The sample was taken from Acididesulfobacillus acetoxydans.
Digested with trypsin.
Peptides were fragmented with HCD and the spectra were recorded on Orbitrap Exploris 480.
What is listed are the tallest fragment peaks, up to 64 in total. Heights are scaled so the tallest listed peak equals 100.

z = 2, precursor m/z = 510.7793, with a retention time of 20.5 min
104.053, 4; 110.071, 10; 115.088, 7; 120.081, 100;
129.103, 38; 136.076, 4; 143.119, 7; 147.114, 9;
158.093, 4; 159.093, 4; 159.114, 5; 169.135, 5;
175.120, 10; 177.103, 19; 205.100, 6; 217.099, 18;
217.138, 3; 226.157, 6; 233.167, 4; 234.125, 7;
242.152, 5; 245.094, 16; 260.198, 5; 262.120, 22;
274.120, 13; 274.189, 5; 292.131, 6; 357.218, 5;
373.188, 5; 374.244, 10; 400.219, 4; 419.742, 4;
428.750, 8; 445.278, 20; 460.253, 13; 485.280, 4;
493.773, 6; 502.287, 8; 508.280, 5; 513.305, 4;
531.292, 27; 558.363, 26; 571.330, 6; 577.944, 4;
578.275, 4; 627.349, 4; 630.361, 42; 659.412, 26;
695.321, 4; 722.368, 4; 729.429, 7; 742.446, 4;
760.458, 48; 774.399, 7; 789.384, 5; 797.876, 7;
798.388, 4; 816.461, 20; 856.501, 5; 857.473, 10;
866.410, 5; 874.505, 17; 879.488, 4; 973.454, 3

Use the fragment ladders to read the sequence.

Precursor: m/z 510.7793; charge: 2+; neutral mass: 1019.544 Da.

Reading the y ions from the C-terminus, with water plus a proton (19.018) as the start:
y1 175.120: +156.102 = R
y2 274.189: +99.069 = V
y? 460.253: +186.064 = maybe W, or A + D, or E + G; order not shown
y? 531.292: +71.039 = A
y? 630.361: +99.069 = V
y? 729.429: +99.068 = V
y? 816.461: +87.032 = S
Going from the last y ion to the whole peptide (MH+): 204.09 = maybe F + G; order not shown

b ladder (N-terminus first), start = proton (1.007):
b2 205.100: +204.093 = maybe F + G; order not shown
b3 292.131: +87.031 = S

These singly charged ions give only part of the sequence: {204.093}SVVA{186.064}VR.

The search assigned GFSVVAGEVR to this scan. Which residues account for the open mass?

204.093 Da is GF, whose residues add up to 204.090.
186.064 Da is GE, whose residues add up to 186.064.
The peptide's calculated mass is 1019.540 Da.

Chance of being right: 99%
Ions assigned: y1 175.120, y2 274.189, y4 460.253, y5 531.292, y6 630.361, y7 729.429, y8 816.461, b2 205.100, b3 292.131, y1-NH3 158.093, y8-NH3++ 400.219, b3-H2O 274.120, b4-H2O 373.188, a2 177.103, SVVA internal 357.218, imm F 120.081